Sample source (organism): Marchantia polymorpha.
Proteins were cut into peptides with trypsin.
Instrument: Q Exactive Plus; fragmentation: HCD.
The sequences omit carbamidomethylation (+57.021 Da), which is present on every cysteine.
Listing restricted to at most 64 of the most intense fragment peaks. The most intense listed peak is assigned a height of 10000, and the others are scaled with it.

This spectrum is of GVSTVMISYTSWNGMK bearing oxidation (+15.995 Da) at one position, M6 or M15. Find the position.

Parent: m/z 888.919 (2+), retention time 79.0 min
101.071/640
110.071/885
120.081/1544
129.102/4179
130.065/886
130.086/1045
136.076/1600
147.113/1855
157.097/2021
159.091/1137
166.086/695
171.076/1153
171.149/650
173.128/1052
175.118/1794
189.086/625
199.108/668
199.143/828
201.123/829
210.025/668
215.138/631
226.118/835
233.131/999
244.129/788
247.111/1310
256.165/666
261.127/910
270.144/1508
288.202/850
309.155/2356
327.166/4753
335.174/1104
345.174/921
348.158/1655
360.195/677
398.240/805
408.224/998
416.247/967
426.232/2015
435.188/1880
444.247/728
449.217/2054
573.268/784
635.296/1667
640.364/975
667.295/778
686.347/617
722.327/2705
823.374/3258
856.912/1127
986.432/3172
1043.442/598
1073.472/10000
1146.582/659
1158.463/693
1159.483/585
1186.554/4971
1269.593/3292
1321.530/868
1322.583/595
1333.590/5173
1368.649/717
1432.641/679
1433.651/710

M6 bears the modification, and the peptide is GVSTVM(ox)ISYTSWNGMK. A fit to y7+ at 823.374, y9+ at 1073.472 and y10+ at 1186.554 is obtained with M6 and not with M15.

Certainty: very high
Fragment assignments: 129.102 = a2+ | 130.086 = y1-NH3+ | 136.076 = immonium Y | 147.113 = y1+ | 157.097 = b2+ | 159.091 = immonium W | 171.076 = int ST-H2O | 173.128 = int TV-CO | 189.086 = int ST | 201.123 = int TV | 226.118 = b3-H2O+ | 244.129 = b3+ | 247.111 = int VM(ox) | 261.127 = y2-NH3+ | 327.166 = b4-H2O+ | 335.174 = y3+ | 345.174 = b4+ | 348.158 = int TVM(ox) | 360.195 = int VM(ox)I | 416.247 = a5+ | 426.232 = b5-H2O+ | 435.188 = int STVM(ox) | 444.247 = b5+ | 449.217 = y4+ | 573.268 = b6-H2O+ | 635.296 = y5+ | 640.364 = b7-CH4SO+ | 667.295 = y11++ | 686.347 = b7-H2O+ | 722.327 = y6+ | 823.374 = y7+ | 856.912 = precursor-CH4SO++ | 986.432 = y8+ | 1073.472 = y9+ | 1186.554 = y10+ | 1269.593 = y11-CH4SO+ | 1333.590 = y11+